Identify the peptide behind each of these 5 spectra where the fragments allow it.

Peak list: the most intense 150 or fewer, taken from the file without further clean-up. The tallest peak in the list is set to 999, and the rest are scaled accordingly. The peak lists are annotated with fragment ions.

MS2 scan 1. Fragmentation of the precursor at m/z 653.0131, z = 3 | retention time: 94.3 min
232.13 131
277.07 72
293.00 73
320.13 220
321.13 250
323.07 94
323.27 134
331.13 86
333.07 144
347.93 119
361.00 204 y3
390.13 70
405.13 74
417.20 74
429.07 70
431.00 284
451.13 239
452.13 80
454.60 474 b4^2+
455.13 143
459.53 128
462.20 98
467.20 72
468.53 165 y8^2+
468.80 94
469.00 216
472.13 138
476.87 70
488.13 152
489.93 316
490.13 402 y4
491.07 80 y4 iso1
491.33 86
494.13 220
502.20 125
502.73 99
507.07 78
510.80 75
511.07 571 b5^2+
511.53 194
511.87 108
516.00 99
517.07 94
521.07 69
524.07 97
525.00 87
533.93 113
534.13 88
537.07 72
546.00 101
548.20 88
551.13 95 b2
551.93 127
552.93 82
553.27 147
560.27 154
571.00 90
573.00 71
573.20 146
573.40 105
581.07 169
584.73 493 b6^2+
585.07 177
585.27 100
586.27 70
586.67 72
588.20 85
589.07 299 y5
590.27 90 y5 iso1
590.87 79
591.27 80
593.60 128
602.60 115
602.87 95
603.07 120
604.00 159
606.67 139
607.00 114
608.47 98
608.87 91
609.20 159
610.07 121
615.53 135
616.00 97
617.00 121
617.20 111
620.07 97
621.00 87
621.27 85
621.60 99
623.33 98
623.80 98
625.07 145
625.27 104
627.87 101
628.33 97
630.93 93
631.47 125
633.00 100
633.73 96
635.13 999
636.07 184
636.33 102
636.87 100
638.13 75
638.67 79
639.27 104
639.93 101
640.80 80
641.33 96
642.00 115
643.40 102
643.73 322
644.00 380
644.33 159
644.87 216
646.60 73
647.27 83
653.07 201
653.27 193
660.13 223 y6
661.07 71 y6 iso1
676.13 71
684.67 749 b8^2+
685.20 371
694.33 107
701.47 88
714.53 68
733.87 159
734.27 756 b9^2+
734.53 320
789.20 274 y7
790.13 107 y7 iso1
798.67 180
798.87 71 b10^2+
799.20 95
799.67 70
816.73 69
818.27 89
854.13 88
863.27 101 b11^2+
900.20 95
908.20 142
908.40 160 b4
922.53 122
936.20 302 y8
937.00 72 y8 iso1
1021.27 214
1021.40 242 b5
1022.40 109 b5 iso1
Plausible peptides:
* (+304.21)-FVDK(+114.03)LFEAVEEGR (very likely, 90%)

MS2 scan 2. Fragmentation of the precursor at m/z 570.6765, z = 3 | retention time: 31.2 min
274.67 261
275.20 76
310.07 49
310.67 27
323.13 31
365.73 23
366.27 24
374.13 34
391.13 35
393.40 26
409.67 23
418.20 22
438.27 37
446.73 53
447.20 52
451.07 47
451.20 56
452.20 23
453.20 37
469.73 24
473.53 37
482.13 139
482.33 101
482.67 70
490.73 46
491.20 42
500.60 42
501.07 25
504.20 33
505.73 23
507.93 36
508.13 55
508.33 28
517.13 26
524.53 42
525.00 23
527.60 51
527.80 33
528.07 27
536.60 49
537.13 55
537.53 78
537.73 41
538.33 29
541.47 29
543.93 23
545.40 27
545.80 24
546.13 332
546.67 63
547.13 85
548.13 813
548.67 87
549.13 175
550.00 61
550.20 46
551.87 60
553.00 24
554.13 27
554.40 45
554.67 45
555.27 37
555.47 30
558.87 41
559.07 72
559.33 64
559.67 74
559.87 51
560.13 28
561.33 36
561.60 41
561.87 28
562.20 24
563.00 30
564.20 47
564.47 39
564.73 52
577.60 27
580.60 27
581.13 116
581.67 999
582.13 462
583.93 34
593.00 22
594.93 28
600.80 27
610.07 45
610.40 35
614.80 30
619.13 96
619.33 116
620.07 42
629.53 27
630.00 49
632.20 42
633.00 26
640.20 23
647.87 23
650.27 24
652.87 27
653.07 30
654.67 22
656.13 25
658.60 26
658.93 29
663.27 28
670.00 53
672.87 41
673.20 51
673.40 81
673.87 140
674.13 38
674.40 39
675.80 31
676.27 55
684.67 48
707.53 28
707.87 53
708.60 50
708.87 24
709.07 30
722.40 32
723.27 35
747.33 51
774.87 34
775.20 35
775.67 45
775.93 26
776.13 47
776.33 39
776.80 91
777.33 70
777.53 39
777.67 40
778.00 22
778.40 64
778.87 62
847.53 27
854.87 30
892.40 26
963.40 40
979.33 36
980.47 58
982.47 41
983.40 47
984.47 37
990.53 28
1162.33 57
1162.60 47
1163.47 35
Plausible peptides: none found

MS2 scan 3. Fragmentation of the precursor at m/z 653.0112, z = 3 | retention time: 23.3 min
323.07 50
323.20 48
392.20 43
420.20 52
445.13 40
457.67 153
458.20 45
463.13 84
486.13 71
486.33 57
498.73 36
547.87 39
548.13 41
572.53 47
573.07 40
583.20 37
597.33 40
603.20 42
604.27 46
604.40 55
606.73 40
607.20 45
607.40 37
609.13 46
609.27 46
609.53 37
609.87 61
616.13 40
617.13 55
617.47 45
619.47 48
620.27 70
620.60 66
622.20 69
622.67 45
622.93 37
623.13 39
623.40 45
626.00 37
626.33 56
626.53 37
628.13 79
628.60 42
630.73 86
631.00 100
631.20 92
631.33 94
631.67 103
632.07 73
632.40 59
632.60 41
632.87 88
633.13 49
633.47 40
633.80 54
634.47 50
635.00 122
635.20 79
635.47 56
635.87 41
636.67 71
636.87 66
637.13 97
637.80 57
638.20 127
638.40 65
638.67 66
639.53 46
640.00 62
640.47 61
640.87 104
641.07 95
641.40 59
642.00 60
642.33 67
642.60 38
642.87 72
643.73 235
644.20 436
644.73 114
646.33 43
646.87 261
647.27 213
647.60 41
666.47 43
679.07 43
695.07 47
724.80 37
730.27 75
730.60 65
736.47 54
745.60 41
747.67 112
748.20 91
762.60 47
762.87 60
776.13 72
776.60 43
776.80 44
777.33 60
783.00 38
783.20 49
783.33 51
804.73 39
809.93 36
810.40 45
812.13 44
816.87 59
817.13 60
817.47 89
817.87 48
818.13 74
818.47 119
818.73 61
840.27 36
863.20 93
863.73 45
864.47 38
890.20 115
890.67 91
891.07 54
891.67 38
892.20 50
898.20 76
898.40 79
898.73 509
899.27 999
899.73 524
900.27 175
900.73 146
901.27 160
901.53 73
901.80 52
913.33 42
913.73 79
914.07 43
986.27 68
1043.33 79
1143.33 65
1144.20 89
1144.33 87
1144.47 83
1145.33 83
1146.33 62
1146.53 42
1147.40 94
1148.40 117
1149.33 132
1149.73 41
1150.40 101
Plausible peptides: no reliable match

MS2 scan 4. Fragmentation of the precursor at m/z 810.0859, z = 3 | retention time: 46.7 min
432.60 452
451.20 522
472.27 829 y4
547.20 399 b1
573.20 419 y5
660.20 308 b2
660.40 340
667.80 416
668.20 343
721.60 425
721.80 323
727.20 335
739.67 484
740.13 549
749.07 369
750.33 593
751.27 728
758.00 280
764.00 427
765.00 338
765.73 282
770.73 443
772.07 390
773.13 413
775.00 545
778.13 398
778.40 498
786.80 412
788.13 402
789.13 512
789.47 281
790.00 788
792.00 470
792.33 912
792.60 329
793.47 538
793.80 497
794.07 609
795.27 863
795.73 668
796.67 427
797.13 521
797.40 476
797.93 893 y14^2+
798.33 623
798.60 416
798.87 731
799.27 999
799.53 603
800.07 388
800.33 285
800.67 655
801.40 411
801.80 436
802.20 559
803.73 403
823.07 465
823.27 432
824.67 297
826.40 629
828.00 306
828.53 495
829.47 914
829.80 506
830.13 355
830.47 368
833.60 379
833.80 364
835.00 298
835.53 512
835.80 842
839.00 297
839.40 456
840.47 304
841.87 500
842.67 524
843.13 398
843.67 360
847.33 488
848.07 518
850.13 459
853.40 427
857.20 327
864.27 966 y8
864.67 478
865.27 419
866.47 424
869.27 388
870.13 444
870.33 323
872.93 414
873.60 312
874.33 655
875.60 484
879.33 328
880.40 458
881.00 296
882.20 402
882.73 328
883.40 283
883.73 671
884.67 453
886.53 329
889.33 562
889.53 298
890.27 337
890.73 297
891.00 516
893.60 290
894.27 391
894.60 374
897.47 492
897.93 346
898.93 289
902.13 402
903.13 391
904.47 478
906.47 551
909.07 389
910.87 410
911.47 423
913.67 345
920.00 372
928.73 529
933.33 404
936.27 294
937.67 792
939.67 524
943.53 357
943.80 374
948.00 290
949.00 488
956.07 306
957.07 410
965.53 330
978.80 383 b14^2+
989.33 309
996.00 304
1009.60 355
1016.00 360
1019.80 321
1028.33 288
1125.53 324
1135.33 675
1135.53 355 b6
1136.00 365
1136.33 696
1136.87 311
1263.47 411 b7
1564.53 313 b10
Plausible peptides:
* (+304.21)-K(+114.03)LSSWDQAETPGHTPSLR (very likely, 90%)

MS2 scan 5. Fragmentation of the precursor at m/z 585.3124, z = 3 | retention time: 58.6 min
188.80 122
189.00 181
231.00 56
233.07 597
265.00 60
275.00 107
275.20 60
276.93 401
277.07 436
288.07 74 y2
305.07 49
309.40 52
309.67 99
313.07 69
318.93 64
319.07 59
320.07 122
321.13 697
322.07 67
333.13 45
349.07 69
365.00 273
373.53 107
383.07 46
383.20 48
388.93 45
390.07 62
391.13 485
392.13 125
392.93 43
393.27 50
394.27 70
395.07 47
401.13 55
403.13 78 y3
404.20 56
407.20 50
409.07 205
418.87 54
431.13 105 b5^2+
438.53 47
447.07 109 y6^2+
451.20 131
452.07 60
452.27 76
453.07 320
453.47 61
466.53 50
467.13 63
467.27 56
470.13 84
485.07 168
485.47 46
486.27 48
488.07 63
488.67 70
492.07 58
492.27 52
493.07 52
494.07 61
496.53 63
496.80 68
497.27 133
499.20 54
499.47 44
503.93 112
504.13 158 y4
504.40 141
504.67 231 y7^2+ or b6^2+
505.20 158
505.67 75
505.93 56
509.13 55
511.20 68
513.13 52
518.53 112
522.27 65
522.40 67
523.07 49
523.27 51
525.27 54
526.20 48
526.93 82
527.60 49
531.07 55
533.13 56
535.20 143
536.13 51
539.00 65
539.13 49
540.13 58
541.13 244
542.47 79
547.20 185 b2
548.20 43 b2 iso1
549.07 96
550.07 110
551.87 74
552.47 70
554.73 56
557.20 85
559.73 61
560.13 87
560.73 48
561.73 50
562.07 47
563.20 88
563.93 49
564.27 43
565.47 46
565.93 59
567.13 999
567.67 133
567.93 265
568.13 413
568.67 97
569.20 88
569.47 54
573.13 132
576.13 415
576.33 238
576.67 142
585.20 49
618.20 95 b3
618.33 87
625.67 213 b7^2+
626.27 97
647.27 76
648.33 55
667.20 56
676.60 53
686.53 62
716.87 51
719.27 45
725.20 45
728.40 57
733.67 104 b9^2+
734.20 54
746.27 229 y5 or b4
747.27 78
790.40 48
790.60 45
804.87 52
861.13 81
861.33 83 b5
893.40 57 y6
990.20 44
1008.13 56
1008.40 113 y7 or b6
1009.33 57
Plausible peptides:
* (+304.21)-EIAQDFK(+114.03)TDLR (toss-up, 40%)

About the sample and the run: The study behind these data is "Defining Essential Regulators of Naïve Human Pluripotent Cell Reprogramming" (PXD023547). Organism: Homo sapiens. The study identifies regulators of human primed-to-naïve pluripotent stem cell reprogramming using a genome-wide CRISPR screen. The mass spectrometry part uses qPLEX-RIME to compare chromatin-bound interactors of the PRC1.3 subunit PCGF3 in primed cells, primed cells after 48 hours in 5i/L/A reprogramming medium, naïve cells and primed cells lacking PCGF3/5, multiplexed with TMT 16-plex. The sample: material: pluripotent stem cell chromatin; extract: anti-PCGF3+5 chromatin immunoprecipitation (RIME). Digestion of the proteins employed trypsin. Recorded with CID fragmentation (instrument: Orbitrap Fusion Lumos). Fragments were measured at unit resolution, so match them within 0.5 m/z.